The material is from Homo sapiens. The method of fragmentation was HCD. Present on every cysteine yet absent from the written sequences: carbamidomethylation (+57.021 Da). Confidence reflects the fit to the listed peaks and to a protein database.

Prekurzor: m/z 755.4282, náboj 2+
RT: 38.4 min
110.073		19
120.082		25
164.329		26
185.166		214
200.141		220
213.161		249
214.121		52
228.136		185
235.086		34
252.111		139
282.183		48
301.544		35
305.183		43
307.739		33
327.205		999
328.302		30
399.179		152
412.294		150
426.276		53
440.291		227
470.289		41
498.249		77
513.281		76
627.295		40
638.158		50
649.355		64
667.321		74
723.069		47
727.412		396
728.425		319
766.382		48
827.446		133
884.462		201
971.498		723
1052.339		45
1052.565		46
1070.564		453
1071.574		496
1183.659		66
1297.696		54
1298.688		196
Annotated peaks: [(305.183, "y3 +ASK"), (513.281, "y5 +HA"), (827.446, "y8 +SLN"), (884.462, "y9 +G"), (971.498, "y10 +S"), (1070.564, "y11 +V"), (1183.659, "y12 +I"), (1297.696, "y13 +N"), (649.355, "y13^2+"), (213.161, "b2 +IV"), (327.205, "b3 +N"), (440.291, "b4 +I"), (1052.565, "y11-H2O"), (185.166, "a2"), (412.294, "a4"), (200.141, "int. NI-CO"), (214.121, "int. VN"), (228.136, "int. NI"), (252.111, "int. NH"), (426.276, "int. VNIV"), (110.073, "imm H"), (1071.574, "y11 13C")]
Rank 1: IVNIVSGSLNHAASK (prob. 99%)
Modifications: none | Theoretical neutral mass: 1508.8311 Da